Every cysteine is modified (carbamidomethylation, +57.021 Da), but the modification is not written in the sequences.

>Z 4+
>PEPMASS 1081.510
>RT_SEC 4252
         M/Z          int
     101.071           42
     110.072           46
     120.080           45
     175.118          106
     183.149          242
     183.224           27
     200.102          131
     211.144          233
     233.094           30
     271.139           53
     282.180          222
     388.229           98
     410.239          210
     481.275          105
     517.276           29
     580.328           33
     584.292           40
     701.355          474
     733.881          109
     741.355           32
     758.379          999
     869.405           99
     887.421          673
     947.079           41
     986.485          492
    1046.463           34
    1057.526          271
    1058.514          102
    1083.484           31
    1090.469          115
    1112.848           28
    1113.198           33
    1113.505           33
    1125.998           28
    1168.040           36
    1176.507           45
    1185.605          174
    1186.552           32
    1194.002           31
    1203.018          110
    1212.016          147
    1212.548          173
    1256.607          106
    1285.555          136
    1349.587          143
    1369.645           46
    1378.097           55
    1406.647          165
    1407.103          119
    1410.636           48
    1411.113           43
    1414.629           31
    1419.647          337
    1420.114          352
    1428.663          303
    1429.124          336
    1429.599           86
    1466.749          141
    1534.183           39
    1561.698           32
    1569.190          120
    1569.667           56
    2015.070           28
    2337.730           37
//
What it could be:
- EMQENDASMRDVVFNYLHATAFQGTPLAQAVEGPSENVR isolated at M+1 (0.70)
- EMQENDASMRDVVFNYLHATAFQ(deam)GTPLAQAVEGPSENVR (0.15)
- anything else (0.15)
Source protein: Cytochrome b-c1 complex subunit 1, mitochondrial (UQCRC1, P31930)
Protein positions: 171-209
Taxon: Homo sapiens
Observed mass: 4322.011 Da (M+1 peak)
Annotated peaks, assuming the first:
* 101.071 = immonium Q
* 110.072 = immonium H
* 120.080 = immonium F
* 175.118 = y_1
* 183.149 = PL-CO internal
* 200.102 = AQ internal
* 211.144 = PL internal
* 233.094 = a_2
* 271.139 = AQA internal
* 282.180 = PLA internal
* 388.229 = y_3
* 410.239 = PLAQ internal
* 481.275 = PLAQA internal
* 517.276 = y_4
* 584.292 = y_11-H2O++
* 701.355 = y_6
* 733.881 = y_14++
* 741.355 = y_7-NH3
* 758.379 = y_7
* 869.405 = y_8-H2O
* 887.421 = y_8
* 986.485 = y_9
* 1057.526 = y_10
* 1090.469 = b_18++
* 1112.848 = b_30+++
* 1125.998 = b_19++
* 1176.507 = b_20++
* 1185.605 = y_11
* 1203.018 = b_21-H2O++
* 1256.607 = y_12
* 1285.555 = b_22++
* 1349.587 = b_23++
* 1378.097 = b_24++
* 1419.647 = b_25-H2O++
* 1420.114 = b_25-NH3++
* 1428.663 = b_25++
* 1466.749 = y_14

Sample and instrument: Sample origin: Homo sapiens. Conditions of this sample: run type: fraction series; material: kidney cortex biopsy, pooled; fraction: gel slice 14. The protein sample was treated with trypsin for digestion. Measured on Q Exactive HF.